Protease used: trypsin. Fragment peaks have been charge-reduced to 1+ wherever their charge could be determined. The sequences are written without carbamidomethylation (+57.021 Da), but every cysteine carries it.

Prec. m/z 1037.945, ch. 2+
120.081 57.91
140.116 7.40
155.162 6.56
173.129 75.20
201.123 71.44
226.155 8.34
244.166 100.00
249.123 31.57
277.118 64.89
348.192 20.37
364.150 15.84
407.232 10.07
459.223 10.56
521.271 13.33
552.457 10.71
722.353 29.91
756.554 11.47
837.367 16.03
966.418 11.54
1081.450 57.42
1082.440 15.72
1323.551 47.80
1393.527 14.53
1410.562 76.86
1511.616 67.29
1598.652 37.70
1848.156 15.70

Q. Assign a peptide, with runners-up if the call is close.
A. SIFESTSNQDEDSNNYPK (confidence 0.99)

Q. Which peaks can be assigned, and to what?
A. 244.166 = y2 | 407.232 = y3 | 521.271 = y4 | 722.353 = y6 | 837.367 = y7 | 966.418 = y8 | 1081.450 = y9 | 1323.551 = y11 | 1410.562 = y12 | 1511.616 = y13 | 1598.652 = y14 | 201.123 = b2 | 348.192 = b3 | 226.155 = y2-H2O | 1393.527 = y12-NH3 | 459.223 = b4-H2O | 173.129 = a2 | 249.123 = int FE-CO | 277.118 = int FE | 364.150 = int FES | 120.081 = Imm-F

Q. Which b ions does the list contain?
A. b2 and b3.

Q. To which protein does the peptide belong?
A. Nuclear pore complex protein Nup153 (LOC113506133, A0A7E5WVF1, Trichoplusia ni), residues 174 to 191.

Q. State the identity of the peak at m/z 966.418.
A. Identity of m/z 966.418: y8 - the last 8 residues (EDSNNYPK), charge 1+.

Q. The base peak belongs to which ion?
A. The ion y2 gives the peak at m/z 244.166; it corresponds to the last 2 residues (PK), charge 1+.